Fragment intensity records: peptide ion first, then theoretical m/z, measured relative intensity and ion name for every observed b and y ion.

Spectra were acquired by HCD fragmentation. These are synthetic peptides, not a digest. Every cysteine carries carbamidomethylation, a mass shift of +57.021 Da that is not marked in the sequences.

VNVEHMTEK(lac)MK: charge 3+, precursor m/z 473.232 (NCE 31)
moz:147.11 y:100 ion:y1
moz:214.12 y:36 ion:b2
moz:278.15 y:26 ion:y2
moz:290.15 y:1 ion:b5^2+
moz:355.67 y:3 ion:b6^2+
moz:442.23 y:20 ion:b4
moz:478.27 y:11 ion:y3
moz:488.73 y:25 ion:y7^2+
moz:553.25 y:11 ion:y8^2+
moz:602.79 y:16 ion:y9^2+
moz:607.31 y:15 ion:y4
moz:659.81 y:30 ion:y10^2+
moz:708.36 y:17 ion:y5
moz:839.40 y:14 ion:y6
moz:940.42 y:2 ion:b8
moz:976.46 y:7 ion:y7
moz:1105.50 y:9 ion:y8

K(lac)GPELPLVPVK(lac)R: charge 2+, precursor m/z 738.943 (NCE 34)
moz:175.12 y:21 ion:y1
moz:258.14 y:7 ion:b2
moz:355.20 y:4 ion:b3
moz:375.24 y:3 ion:y2
moz:440.78 y:2 ion:y7^2+
moz:484.24 y:10 ion:b4
moz:497.33 y:1 ion:y8^2+
moz:571.36 y:29 ion:y4
moz:597.32 y:4 ion:b5
moz:610.37 y:1 ion:y10^2+
moz:670.42 y:6 ion:y5
moz:783.51 y:3 ion:y6
moz:880.56 y:100 ion:y7
moz:906.53 y:1 ion:b8
moz:993.65 y:14 ion:y8
moz:1122.69 y:4 ion:y9
moz:1219.74 y:7 ion:y10
moz:1276.76 y:6 ion:y11

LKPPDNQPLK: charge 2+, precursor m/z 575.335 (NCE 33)
moz:147.11 y:6 ion:y1
moz:242.19 y:7 ion:b2
moz:260.20 y:1 ion:y2
moz:300.18 y:1 ion:y5^2+
moz:339.24 y:1 ion:b3
moz:357.25 y:5 ion:y3
moz:397.21 y:1 ion:b7^2+
moz:406.22 y:11 ion:y7^2+
moz:454.75 y:100 ion:y8^2+
moz:485.31 y:1 ion:y4
moz:518.79 y:2 ion:y9^2+
moz:599.35 y:5 ion:y5
moz:714.38 y:5 ion:y6
moz:793.42 y:1 ion:b7
moz:811.43 y:27 ion:y7
moz:908.48 y:70 ion:y8

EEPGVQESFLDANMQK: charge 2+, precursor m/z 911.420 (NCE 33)
moz:147.11 y:64 ion:y1
moz:259.09 y:27 ion:b2
moz:275.17 y:10 ion:y2
moz:406.21 y:26 ion:y3
moz:413.17 y:9 ion:b4
moz:512.24 y:10 ion:b5
moz:520.25 y:31 ion:y4
moz:591.29 y:75 ion:y5
moz:640.29 y:10 ion:b6
moz:706.32 y:58 ion:y6
moz:782.38 y:100 ion:y14^2+
moz:819.40 y:48 ion:y7
moz:966.47 y:37 ion:y8
moz:1053.50 y:66 ion:y9
moz:1182.55 y:62 ion:y10
moz:1310.60 y:49 ion:y11
moz:1466.69 y:20 ion:y13

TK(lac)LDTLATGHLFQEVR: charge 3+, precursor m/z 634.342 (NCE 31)
moz:175.12 y:69 ion:y1
moz:208.13 y:2 ion:b3^2+
moz:266.15 y:1 ion:y4^2+
moz:274.19 y:47 ion:y2
moz:302.17 y:100 ion:b2
moz:415.26 y:27 ion:b3
moz:464.75 y:19 ion:y7^2+
moz:531.29 y:17 ion:y4
moz:543.79 y:15 ion:y9^2+
moz:579.31 y:20 ion:y10^2+
moz:635.85 y:43 ion:y11^2+
moz:678.36 y:51 ion:y5
moz:743.89 y:20 ion:y13^2+
moz:744.41 y:2 ion:b6
moz:791.44 y:31 ion:y6
moz:800.43 y:58 ion:y14^2+
moz:815.45 y:1 ion:b7
moz:928.50 y:11 ion:y7
moz:973.52 y:2 ion:b9
moz:985.52 y:13 ion:y8
moz:1086.57 y:39 ion:y9
moz:1157.61 y:27 ion:y10
moz:1270.69 y:4 ion:y11
moz:1371.74 y:2 ion:y12

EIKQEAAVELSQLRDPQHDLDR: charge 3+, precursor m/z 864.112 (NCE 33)
moz:175.12 y:100 ion:y1
moz:243.13 y:42 ion:b2
moz:403.23 y:43 ion:y3
moz:518.26 y:8 ion:y4
moz:655.32 y:11 ion:y5
moz:699.37 y:14 ion:b6
moz:796.91 y:29 ion:y13^2+
moz:861.43 y:30 ion:y14^2+
moz:880.43 y:81 ion:y7
moz:910.97 y:28 ion:y15^2+
moz:946.48 y:42 ion:y16^2+
moz:982.00 y:64 ion:y17^2+
moz:1046.52 y:41 ion:y18^2+
moz:1110.55 y:12 ion:y19^2+

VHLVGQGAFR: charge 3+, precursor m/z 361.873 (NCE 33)
moz:175.12 y:100 ion:y1
moz:197.12 y:2 ion:y3^2+
moz:237.13 y:68 ion:b2
moz:322.19 y:33 ion:y2
moz:350.22 y:51 ion:b3
moz:393.22 y:16 ion:y3
moz:449.29 y:7 ion:b4
moz:450.25 y:35 ion:y4
moz:506.31 y:8 ion:b5

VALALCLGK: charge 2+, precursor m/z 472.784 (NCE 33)
moz:147.11 y:17 ion:y1
moz:171.11 y:100 ion:b2
moz:204.13 y:22 ion:y2
moz:284.20 y:15 ion:b3
moz:295.67 y:2 ion:y5^2+
moz:317.22 y:35 ion:y3
moz:331.19 y:1 ion:y6^2+
moz:355.23 y:4 ion:b4
moz:387.73 y:2 ion:y7^2+
moz:468.32 y:2 ion:b5
moz:477.25 y:53 ion:y4
moz:590.33 y:60 ion:y5
moz:661.37 y:92 ion:y6
moz:774.45 y:78 ion:y7
moz:845.49 y:50 ion:y8

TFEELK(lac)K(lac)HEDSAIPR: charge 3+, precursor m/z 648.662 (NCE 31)
moz:175.12 y:53 ion:y1
moz:249.12 y:100 ion:b2
moz:272.17 y:67 ion:y5^2+
moz:272.17 y:67 ion:y2
moz:378.17 y:14 ion:b3
moz:385.26 y:8 ion:y3
moz:456.29 y:4 ion:y4
moz:462.73 y:27 ion:y8^2+
moz:507.21 y:8 ion:b4
moz:543.32 y:43 ion:y5
moz:562.79 y:53 ion:y9^2+
moz:643.82 y:4 ion:b9^2+
moz:658.35 y:22 ion:y6
moz:662.85 y:48 ion:y10^2+
moz:701.33 y:3 ion:b10^2+
moz:719.39 y:63 ion:y11^2+
moz:780.36 y:1 ion:b12^2+
moz:783.91 y:39 ion:y12^2+
moz:787.39 y:33 ion:y7
moz:848.43 y:99 ion:y13^2+
moz:885.43 y:1 ion:b14^2+
moz:921.97 y:9 ion:y14^2+
moz:924.45 y:50 ion:y8
moz:1020.52 y:2 ion:b7
moz:1124.57 y:25 ion:y9
moz:1324.69 y:6 ion:y10
moz:1401.65 y:1 ion:b10
moz:1437.77 y:1 ion:y11

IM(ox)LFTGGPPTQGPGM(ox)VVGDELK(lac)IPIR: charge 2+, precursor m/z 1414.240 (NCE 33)
moz:175.12 y:42 ion:y1
moz:261.13 y:31 ion:b2
moz:374.21 y:23 ion:b3
moz:385.26 y:100 ion:y3
moz:498.34 y:25 ion:y4
moz:679.35 y:5 ion:b6
moz:698.46 y:13 ion:y5
moz:811.54 y:8 ion:y6
moz:940.58 y:32 ion:y7
moz:1046.56 y:44 ion:y19^2+
moz:1055.61 y:8 ion:y8
moz:1112.63 y:40 ion:y9
moz:1211.70 y:20 ion:y10
moz:1310.77 y:14 ion:y11
moz:1611.88 y:11 ion:y14
moz:1668.90 y:18 ion:y15

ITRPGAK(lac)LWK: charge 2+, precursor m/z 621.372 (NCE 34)
moz:147.11 y:46 ion:y1
moz:215.14 y:6 ion:b2
moz:333.19 y:51 ion:y2
moz:371.24 y:22 ion:b3
moz:398.74 y:31 ion:b7^2+
moz:436.26 y:3 ion:y7^2+
moz:446.28 y:12 ion:y3
moz:455.28 y:10 ion:b8^2+
moz:514.31 y:3 ion:y8^2+
moz:548.32 y:16 ion:b9^2+
moz:564.83 y:5 ion:y9^2+
moz:596.35 y:8 ion:b6
moz:646.39 y:2 ion:y4
moz:796.47 y:59 ion:b7
moz:871.50 y:26 ion:y7
moz:909.55 y:100 ion:b8
moz:1027.60 y:4 ion:y8
moz:1095.63 y:42 ion:b9
moz:1128.65 y:4 ion:y9